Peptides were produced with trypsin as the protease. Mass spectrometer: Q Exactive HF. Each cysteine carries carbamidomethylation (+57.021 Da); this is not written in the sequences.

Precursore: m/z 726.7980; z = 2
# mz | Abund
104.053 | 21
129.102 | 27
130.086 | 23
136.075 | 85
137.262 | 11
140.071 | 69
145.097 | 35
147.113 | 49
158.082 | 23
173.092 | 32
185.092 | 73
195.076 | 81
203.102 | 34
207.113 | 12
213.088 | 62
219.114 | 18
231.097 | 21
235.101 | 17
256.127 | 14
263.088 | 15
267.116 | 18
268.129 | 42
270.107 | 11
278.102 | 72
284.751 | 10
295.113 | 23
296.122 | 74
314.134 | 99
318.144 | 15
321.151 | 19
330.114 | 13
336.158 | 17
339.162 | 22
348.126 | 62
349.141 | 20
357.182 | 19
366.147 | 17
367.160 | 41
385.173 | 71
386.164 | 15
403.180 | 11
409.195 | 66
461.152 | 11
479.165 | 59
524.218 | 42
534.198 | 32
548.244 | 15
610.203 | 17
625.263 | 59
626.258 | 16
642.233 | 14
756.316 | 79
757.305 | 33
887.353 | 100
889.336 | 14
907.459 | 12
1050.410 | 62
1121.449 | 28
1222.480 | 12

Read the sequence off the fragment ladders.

The 2+ precursor at m/z 726.7980 corresponds to a neutral mass of 1451.581 Da.

y series, read from the C-terminus, starting from water plus a proton (19.018):
y1 147.113: +128.095 = K
y3 409.195: +262.082 = possibly D + F, or D + M(+15.99), or M + M
y4 524.218: +115.023 = D
y5 625.263: +101.045 = T
y6 756.316: +131.053 = M
y7 887.353: +131.037 = M
y8 1050.410: +163.057 = Y
y9 1121.449: +71.039 = A
y10 1222.480: +101.031 = T
Difference between MH+ and the last y ion: 230.11 = possibly E + T, or M + V

The b ions, taken from the N-terminus, build up from a proton (1.007):
b2 231.097: +230.090 = possibly E + T, or M + V
b4 403.180: +172.083 = possibly A + T

So far the sequence reads <gap 230.090>TAYMMTD<gap 262.082>K, with masses in place of the unread parts.

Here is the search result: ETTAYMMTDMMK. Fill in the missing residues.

230.090 Da is ET, whose residues add up to 230.090.
262.082 Da is MM, whose residues add up to 262.081.
Peptide mass: 1451.580 Da (calculated).

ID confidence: confident, 99%
What each peak is: imm. M 104.05; y1-H2O 129.10; y1-NH3 130.09; imm. Y 136.08; TA-CO internal 145.10; y1 147.11; TA internal 173.09; a2 203.10; b2-H2O 213.09; b2 231.10; MM internal 263.09; YM-CO internal 267.12; YM internal 295.11; b3-H2O 314.13; AYM internal 366.15; b4-H2O 385.17; b4 403.18; y3 409.20; MMTD internal 479.17; y4 524.22; b5-H2O 548.24; y5 625.26; y6 756.32; y7 887.35; y8 1050.41; y9 1121.45; y10 1222.48